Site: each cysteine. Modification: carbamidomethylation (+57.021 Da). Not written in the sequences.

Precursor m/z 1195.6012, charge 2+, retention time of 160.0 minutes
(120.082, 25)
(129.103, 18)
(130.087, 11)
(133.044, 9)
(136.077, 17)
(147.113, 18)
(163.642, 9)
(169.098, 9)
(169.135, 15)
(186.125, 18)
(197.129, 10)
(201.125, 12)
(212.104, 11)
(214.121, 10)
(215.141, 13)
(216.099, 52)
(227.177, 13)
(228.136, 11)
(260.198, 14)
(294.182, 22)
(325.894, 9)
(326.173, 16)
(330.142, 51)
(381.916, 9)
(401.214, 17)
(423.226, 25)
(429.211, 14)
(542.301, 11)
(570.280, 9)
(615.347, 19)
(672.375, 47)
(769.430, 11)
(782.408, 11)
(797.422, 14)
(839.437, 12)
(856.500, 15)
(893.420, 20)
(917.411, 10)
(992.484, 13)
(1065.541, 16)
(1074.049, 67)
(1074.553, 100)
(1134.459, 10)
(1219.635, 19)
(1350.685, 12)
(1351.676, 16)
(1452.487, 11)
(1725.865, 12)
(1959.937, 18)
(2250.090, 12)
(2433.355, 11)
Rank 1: LEPPVEFN[Deamidated]LMFDTAIGPSGNLK (high)
Modified residues: deamidation on N8; Molecular formula: C109H168N24O34S; Matched intensity: 44%; Cleavages seen: 10 of 21; Protein match: glycine--tRNA ligase (GRS1, Q5A2A5)
Interpreted peaks:
(120.082, 25) "imm(F)"
(129.103, 18) "y1-H2O"
(130.087, 11) "y1-NH3"
(133.044, 9) "?"
(136.077, 17) "?"
(147.113, 18) "y1"
(163.642, 9) "?"
(169.098, 9) "?"
(169.135, 15) "?"
(186.125, 18) "?"
(197.129, 10) "?"
(201.125, 12) "?"
(212.104, 11) "?"
(214.121, 10) "?"
(215.141, 13) "a2"
(216.099, 52) "?"
(227.177, 13) "?"
(228.136, 11) "?"
(260.198, 14) "y2"
(294.182, 22) "int PPV"
(325.894, 9) "?"
(326.173, 16) "int PVE"
(330.142, 51) "?"
(381.916, 9) "?"
(401.214, 17) "?"
(423.226, 25) "int EPPV"
(429.211, 14) "?"
(542.301, 11) "?"
(570.280, 9) "?"
(615.347, 19) "y6"
(672.375, 47) "y7"
(769.430, 11) "?"
(782.408, 11) "?"
(797.422, 14) "?"
(839.437, 12) "?"
(856.500, 15) "y9"
(893.420, 20) "?"
(917.411, 10) "?"
(992.484, 13) "?"
(1065.541, 16) "y20-H2O 2+"
(1074.049, 67) "?"
(1074.553, 100) "y20 2+"
(1134.459, 10) "?"
(1219.635, 19) "y12"
(1350.685, 12) "y13"
(1351.676, 16) "?"
(1452.487, 11) "?"
(1725.865, 12) "y16"
(1959.937, 18) "b18"
(2250.090, 12) "?"
(2433.355, 11) "?"

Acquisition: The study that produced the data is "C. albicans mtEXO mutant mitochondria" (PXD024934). Sample source (organism): Candida albicans. Experimental condition: material: isolated mitochondria; extract: FASP trypsin digest. Protease used: trypsin. Instrument and fragmentation method: LTQ Orbitrap Elite, HCD.